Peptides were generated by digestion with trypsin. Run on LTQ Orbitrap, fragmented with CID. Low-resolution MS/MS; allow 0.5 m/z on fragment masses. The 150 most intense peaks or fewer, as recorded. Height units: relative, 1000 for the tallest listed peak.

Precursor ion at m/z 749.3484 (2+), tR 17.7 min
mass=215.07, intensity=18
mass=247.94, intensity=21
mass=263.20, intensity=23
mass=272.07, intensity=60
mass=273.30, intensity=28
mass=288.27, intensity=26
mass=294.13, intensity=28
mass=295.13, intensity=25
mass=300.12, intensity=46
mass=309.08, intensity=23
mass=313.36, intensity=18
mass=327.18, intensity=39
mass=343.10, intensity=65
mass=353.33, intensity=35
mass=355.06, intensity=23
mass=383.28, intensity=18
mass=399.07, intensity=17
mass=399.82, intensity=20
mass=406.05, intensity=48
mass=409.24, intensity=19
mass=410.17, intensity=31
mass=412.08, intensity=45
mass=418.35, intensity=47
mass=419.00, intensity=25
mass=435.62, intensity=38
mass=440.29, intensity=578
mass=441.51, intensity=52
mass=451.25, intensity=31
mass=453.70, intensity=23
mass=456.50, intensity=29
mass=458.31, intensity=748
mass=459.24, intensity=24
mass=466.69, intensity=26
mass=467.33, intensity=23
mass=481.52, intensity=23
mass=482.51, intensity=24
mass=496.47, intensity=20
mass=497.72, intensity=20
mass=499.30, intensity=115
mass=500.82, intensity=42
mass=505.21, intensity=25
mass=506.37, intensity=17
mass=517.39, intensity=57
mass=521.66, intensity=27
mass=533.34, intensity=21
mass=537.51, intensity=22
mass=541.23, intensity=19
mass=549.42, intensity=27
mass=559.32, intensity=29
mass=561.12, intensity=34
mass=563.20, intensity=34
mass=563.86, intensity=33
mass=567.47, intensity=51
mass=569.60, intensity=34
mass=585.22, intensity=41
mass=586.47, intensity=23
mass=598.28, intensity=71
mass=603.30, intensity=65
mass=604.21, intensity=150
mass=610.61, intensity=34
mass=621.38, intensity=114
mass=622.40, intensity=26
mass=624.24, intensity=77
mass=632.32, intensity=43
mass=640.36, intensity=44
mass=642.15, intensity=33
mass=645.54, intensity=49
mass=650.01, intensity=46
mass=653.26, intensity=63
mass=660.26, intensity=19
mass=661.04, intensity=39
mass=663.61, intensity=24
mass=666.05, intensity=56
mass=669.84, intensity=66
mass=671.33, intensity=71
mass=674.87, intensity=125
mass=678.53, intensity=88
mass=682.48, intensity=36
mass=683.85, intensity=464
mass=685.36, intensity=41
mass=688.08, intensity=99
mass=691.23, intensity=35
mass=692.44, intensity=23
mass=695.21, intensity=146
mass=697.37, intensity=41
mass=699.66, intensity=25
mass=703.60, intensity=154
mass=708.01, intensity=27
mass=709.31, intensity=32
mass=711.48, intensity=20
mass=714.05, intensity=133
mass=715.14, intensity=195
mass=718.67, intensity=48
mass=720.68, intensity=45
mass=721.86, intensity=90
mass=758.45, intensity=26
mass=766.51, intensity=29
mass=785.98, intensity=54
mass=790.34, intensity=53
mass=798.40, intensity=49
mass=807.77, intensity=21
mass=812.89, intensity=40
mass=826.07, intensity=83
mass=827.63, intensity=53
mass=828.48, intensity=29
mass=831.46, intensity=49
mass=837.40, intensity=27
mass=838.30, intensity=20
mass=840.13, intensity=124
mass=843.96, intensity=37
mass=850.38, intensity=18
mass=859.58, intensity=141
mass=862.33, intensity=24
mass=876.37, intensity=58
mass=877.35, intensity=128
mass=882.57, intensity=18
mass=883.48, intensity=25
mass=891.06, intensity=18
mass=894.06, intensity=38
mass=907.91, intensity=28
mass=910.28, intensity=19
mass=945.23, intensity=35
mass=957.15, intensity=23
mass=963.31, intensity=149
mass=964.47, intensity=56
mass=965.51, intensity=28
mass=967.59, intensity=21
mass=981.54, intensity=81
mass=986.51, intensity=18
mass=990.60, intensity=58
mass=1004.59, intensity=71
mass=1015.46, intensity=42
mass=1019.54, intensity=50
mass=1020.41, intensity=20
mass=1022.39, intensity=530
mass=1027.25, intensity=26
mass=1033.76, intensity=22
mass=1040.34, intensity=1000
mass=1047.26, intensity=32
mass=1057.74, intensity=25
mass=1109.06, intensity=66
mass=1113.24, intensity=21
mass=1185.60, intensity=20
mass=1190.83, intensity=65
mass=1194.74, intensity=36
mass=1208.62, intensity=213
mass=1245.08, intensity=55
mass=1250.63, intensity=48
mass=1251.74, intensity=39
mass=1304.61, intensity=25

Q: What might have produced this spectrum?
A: VGTC(+57.02)VSEGSYPAGTL [0.99]

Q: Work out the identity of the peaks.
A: b4 at 418.35 | y5-H2O at 440.29 | y5 at 458.31 | y5 13C at 459.24 | b5-H2O at 499.30 | b5 at 517.39 | b6 at 604.21 | y6 at 621.38 | y6 13C at 622.40 | b8 at 790.34 | b9-H2O at 859.58 | b9 at 877.35 | y10 at 981.54 | b10-H2O at 1022.39 | b10 at 1040.34 | b12 at 1208.62